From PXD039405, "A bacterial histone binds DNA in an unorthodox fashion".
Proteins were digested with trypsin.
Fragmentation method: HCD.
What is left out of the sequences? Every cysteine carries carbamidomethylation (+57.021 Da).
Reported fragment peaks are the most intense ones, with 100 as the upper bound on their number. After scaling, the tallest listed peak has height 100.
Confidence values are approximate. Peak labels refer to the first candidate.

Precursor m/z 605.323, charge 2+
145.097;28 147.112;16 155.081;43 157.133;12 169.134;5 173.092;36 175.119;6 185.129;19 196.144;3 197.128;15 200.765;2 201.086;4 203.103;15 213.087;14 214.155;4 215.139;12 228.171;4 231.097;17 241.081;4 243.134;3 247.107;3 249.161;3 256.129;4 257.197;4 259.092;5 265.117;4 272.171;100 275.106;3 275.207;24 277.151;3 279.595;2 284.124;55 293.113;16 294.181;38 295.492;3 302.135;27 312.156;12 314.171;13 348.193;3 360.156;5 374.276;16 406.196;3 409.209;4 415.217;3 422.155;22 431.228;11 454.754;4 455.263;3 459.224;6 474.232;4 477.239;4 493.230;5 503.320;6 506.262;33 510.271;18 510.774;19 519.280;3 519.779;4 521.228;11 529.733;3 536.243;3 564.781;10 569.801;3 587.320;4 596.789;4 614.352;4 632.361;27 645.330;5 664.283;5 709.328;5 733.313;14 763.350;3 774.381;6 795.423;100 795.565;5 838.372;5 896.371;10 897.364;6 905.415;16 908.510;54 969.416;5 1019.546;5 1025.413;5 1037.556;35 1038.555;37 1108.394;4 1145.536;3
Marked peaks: 145.097 is a2, 147.112 is y1, 155.081 is b2-18, 173.092 is b2, 203.103 is internal TE-28, 213.087 is internal TE-18, 215.139 is internal EI-28, 228.171 is internal VK, 231.097 is internal TE, 241.081 is internal EE-18, 243.134 is internal EI, 257.197 is y2-18, 259.092 is internal EE, 265.117 is internal YE-28, 275.207 is y2, 284.124 is b3-18, 293.113 is internal YE, 302.135 is b3, 374.276 is y3, 406.196 is internal EIY, 415.217 is b4, 422.155 is internal YEE, 454.754 is y7^2, 503.320 is y4, 510.271 is y8-18^2, 510.774 is y8-18^2 13C, 519.280 is y8^2, 521.228 is internal YEEV, 569.801 is y9^2, 614.352 is y5-18, 632.361 is y5, 795.423 is y6, 908.510 is y7, 1019.546 is y8-18, 1037.556 is y8, 1038.555 is y8 13C
Matches:
1. ATEIYEEVKK (confidence 99%)
Molecular formula: C54H88N12O19
Calculated mass: 1208.6289 Da
Cleavages seen: 9 of 9
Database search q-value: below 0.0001
From protein: peptidylprolyl isomerase (B9G79_00065, A0A1Z3N3N2)
Species: Bdellovibrio bacteriovorus
Observed mass: 1208.631 Da